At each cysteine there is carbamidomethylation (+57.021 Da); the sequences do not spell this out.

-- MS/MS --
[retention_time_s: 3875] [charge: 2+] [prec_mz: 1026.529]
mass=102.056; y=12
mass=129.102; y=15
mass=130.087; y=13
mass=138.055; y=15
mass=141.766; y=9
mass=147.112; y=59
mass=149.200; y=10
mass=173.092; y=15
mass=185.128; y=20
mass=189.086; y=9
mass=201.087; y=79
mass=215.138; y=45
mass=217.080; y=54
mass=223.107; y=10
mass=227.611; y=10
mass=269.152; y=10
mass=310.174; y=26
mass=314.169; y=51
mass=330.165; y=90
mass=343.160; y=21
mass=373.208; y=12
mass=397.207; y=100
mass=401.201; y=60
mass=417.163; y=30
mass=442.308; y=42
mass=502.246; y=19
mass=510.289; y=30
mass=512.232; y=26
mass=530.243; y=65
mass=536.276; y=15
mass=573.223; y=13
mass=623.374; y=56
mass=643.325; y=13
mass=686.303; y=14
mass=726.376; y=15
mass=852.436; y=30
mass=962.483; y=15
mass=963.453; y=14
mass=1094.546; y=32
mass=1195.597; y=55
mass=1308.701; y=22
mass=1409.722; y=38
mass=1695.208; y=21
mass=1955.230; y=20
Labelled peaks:
  147.112 y1 +K
  310.174 y2 +Y
  397.207 y3 +S
  510.289 y4 +I
  623.374 y5 +I
  852.436 y8 +GGD
  1094.546 y10 +NQ
  1195.597 y11 +T
  1409.722 y13 +TL
  217.080 b2 +TD
  330.165 b3 +I
  401.201 b4 +A
  530.243 b5 +E
  643.325 b6 +I
  129.102 y1-H2O
  130.087 y1-NH3
  962.483 y9-H2O
  512.232 b5-H2O
  189.086 a2
  373.208 a4
  502.246 a5
  173.092 AE-CO internal
  185.128 IA internal
  201.087 AE internal
  215.138 IT internal
  314.169 IAE internal
  343.160 GGDI internal
  102.056 Imm-E
Best candidate: TDIAEITLTNQGGDIISYK - 99%
Modified residues: none; Formula: C89H146N22O33; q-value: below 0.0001; Protein: Membrane protein insertase YidC (yidC, A0AA87TFL3); Protein positions: 83-101; Precursor neutral mass: 2051.043 Da

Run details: Recorded for this sample: material: cell pellet. Digestion was done with trypsin. Data were collected on Q Exactive.